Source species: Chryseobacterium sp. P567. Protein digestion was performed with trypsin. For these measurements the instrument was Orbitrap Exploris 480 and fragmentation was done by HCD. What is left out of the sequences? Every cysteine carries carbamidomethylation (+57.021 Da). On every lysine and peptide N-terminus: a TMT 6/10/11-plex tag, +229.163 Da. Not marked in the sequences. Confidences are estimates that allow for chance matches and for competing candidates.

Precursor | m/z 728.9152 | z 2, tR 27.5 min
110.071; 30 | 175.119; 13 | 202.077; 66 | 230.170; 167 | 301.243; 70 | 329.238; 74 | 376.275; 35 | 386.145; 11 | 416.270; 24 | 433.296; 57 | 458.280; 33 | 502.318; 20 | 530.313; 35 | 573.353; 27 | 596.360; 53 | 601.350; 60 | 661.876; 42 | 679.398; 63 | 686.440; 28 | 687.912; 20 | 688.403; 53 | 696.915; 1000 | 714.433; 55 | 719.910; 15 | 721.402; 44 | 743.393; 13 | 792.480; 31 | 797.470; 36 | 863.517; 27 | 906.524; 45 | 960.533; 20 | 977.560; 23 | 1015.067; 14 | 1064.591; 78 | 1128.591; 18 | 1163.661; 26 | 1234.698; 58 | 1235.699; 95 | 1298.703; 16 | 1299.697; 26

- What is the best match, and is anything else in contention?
  VSNALM(ox)YGK, secure

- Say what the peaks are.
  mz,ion
230.170,whole tag
301.243,a1
329.238,b1
376.275,y1
416.270,b2
433.296,y2
502.318,a3
530.313,b3
573.353,a4
596.360,y3
601.350,b4
679.398,y4-64
686.440,a5
696.915,p-64^2+
714.433,b5
719.910,p-18^2+
743.393,y4
792.480,y5-64
797.470,b6-64
863.517,y6-64
960.533,b7-64
977.560,y7-64
1064.591,y8-64
1128.591,y8